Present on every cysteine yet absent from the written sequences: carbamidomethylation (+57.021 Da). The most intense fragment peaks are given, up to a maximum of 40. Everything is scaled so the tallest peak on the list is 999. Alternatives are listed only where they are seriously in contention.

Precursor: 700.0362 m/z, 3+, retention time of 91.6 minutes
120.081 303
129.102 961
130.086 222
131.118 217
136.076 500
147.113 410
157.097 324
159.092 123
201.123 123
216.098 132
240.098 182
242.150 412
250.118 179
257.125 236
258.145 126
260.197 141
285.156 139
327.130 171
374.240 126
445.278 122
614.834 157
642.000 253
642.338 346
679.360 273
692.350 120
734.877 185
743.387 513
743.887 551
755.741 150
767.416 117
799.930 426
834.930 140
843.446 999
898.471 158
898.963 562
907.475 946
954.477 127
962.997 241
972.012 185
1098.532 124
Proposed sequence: [Carbamyl]-LQQSLQELREQQEANIK
Confidence in the match: 0.85
Next best: something unlisted (prob. 0.15)
PTMs: carbamylation on the N-terminus
Molecular formula: C87H148N28O32
Mass error: +2.5 ppm
Bond coverage: 11 of 16
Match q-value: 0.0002
Source protein: Lamin-C-like (LOC113501742, A0A7E5WDM1)
Protein's organism: Trichoplusia ni
Marked peaks:
120.081 303 unassigned
129.102 961 a1
130.086 222 y1-NH3
131.118 217 unassigned
136.076 500 unassigned
147.113 410 y1
157.097 324 b1
159.092 123 unassigned
201.123 123 internal SL
216.098 132 internal QS
240.098 182 unassigned
242.150 412 internal LQ
250.118 179 unassigned
257.125 236 internal QQ
258.145 126 unassigned
260.197 141 y2
285.156 139 b2
327.130 171 unassigned
374.240 126 y3
445.278 122 y4
614.834 157 y10++
642.000 253 unassigned
642.338 346 unassigned
679.360 273 y11++
692.350 120 unassigned
734.877 185 y12-NH3++
743.387 513 y12++
743.887 551 y12++ M+1
755.741 150 unassigned
767.416 117 unassigned
799.930 426 y13++
834.930 140 y14-NH3++
843.446 999 y14++
898.471 158 y15-H2O++
898.963 562 y15-NH3++
907.475 946 y15++
954.477 127 unassigned
962.997 241 y16-NH3++
972.012 185 unassigned
1098.532 124 unassigned

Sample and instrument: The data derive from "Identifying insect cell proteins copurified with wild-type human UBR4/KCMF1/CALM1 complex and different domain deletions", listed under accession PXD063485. Species: Trichoplusia ni. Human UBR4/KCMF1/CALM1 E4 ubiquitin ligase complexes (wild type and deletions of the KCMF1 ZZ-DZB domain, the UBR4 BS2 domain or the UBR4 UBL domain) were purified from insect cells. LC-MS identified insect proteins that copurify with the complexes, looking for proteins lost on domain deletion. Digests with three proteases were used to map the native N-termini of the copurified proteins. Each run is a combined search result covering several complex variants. Sample details: strain: High Five cells; material: purified recombinant human UBR4/KCMF1/CALM1 complex with copurified insect proteins; extract: HisTrap affinity and size-exclusion purification. Digestion protease: trypsin. Instrument: Orbitrap Exploris 480, HCD.